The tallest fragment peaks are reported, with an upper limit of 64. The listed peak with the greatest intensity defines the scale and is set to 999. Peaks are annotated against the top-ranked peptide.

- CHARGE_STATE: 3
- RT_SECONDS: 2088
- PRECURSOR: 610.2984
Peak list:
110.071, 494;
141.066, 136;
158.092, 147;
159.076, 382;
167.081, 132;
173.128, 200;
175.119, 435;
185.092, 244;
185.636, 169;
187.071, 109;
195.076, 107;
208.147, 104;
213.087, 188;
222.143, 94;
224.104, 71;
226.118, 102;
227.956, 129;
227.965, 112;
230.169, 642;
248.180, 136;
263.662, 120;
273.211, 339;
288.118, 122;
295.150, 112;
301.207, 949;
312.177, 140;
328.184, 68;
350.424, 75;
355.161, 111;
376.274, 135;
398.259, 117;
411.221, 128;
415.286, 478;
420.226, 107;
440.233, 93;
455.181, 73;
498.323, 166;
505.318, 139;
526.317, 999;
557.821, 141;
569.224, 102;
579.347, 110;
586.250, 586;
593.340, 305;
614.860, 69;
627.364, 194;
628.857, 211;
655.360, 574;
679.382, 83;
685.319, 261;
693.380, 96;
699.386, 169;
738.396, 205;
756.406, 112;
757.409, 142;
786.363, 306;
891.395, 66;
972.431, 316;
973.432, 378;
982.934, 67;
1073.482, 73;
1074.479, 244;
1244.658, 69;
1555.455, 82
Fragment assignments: b3 (526.317), b1 (301.207), tag ion (230.169), y4 (586.250), b4 (655.360), imm(H) (110.071), y1 (175.119), internal-TG (159.076), y8 isotope (973.432), a1 (273.211), y8 (972.431), y6 (786.363), y5 (685.319), b5-H2O (738.396), a4 (627.364), a3 (498.323), y1-NH3 (158.092), y2 (312.177), internal-TG-H2O (141.066), internal-TGE (288.118), b2 (398.259), y2-NH3 (295.150), b5 (756.406), internal-PQE (355.161), internal-GE (187.071), y4-NH3 (569.224), internal-PQ (226.118), y9 (1073.482), y3-NH3 (455.181)
Peptide matches: {"(+229.16)-APQETTGETVNC(+57.02)HR": "99%"}
Modified residues: a TMT 6/10/11-plex tag on the N-terminus and carbamidomethylation on C12
Molecular formula: C71[13C]4H122N23[15N]O27S
Calculated monoisotopic mass: 1827.8737 Da
Precursor mass error: -0.2 ppm
Share of listed intensity explained: 64%
Backbone bonds with an ion: 11 of 13
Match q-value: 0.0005
Observed mass: 1827.873 Da
Termini: one end was not made by the enzyme

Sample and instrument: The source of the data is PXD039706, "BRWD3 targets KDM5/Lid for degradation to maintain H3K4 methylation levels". The sample originates from Drosophila melanogaster. Enzymatic digestion was performed using trypsin. Instrument: Orbitrap Fusion; fragmentation: HCD.